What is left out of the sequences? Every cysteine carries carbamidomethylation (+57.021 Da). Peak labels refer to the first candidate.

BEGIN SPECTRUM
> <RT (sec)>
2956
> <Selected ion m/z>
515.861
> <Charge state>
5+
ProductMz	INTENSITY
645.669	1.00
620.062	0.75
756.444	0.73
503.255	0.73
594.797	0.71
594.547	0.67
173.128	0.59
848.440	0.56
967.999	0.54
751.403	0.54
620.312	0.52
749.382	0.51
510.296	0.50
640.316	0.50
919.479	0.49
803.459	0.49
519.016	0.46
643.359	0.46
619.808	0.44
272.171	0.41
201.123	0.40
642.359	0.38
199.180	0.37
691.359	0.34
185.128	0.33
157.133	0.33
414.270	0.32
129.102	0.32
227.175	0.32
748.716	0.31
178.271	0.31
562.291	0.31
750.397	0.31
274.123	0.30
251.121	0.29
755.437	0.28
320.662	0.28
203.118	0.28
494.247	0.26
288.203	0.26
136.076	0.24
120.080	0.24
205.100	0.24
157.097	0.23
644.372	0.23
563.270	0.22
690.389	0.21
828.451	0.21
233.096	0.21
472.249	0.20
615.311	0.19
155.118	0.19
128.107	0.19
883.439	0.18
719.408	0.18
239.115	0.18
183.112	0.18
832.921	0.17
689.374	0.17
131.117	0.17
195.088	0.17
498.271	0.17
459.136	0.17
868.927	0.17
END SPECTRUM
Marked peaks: 272.171 is y2 +PR; 503.255 is y5 +SSG; 640.316 is y6 +H; 320.662 is y6 2+; 919.479 is y18 2+; 967.999 is y19 2+ +P; 645.669 is y19 3+; 691.359 is y20 3+ +H; 748.716 is y22 3+ +AT; 201.123 is b2 +VT; 751.403 is y15-NH3 2+; 183.112 is b2-H2O; 173.128 is a2; 120.080 is imm(F)
Match: VTMATHPDGFRLEGPLAAAHSSGPR (good, 90%)
Mods: none | Molecular formula: C111H175N35O34S | Monoisotopic mass: 2574.2761 Da | Intensity explained: 29% | Protein: Aspartate dehydrogenase domain-containing protein (Aspdh, Q9DCQ2) | Position in protein: 152-176 | Taxon: Mus musculus | Stretches of unproven order: V1-T2, A4-T5, D8-A19, S21-G23, P24-R25

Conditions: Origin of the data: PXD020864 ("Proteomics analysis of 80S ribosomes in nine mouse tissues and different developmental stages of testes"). The origin of the sample is Mus musculus. Experimental condition: material: liver; time: adult; extract: 80S ribosome (monosome) proteins. Protein cleavage by trypsin. MS/MS on Orbitrap Fusion Lumos, fragmentation by HCD.